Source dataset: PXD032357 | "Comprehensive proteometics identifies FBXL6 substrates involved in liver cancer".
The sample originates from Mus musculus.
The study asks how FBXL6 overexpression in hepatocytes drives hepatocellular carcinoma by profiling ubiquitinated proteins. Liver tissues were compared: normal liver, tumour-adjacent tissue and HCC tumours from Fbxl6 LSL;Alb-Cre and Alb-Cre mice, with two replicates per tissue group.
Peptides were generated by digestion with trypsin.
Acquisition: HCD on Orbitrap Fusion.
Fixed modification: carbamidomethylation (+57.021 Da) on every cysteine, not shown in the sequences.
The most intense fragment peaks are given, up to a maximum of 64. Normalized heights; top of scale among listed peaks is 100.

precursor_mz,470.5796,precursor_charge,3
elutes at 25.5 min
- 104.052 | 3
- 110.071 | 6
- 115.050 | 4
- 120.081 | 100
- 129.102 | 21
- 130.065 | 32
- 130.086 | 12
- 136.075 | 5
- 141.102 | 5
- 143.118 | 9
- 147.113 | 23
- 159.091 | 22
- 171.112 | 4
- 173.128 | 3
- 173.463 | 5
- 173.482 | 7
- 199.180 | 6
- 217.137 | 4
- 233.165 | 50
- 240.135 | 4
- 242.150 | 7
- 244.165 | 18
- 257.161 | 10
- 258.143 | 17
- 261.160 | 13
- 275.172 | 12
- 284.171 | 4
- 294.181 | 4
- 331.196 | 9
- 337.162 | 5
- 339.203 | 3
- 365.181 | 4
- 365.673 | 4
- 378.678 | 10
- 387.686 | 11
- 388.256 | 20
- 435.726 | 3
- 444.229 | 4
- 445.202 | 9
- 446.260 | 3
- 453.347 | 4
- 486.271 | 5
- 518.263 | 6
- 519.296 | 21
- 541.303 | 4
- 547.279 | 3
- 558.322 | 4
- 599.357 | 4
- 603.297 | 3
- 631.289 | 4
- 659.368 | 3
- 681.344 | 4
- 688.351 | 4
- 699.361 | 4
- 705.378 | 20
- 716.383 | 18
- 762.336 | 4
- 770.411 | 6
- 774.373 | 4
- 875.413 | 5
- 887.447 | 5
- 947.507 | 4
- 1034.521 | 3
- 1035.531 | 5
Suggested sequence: FLSDK[GG]WMLQK 0.99
Mods: a diglycine remnant of ubiquitin on K5
Elemental formula: C65H100N16O17S
Mass error: -0.2 ppm
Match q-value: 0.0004
Fragment matches: 147.113 = y1 +K, 275.172 = y2 +Q, 388.256 = y3 +L, 519.296 = y4 +M, 705.378 = y5 +W, 947.507 = y6 +K[GG], 261.160 = b2 +FL, 129.102 = y1-18, 130.086 = y1-17, 257.161 = y2-18, 258.143 = y2-17, 688.351 = y5-17, 233.165 = a2, 242.150 = LQ internal, 445.202 = SDK[GG] internal, 104.052 = imm M, 120.081 = imm F, 159.091 = imm W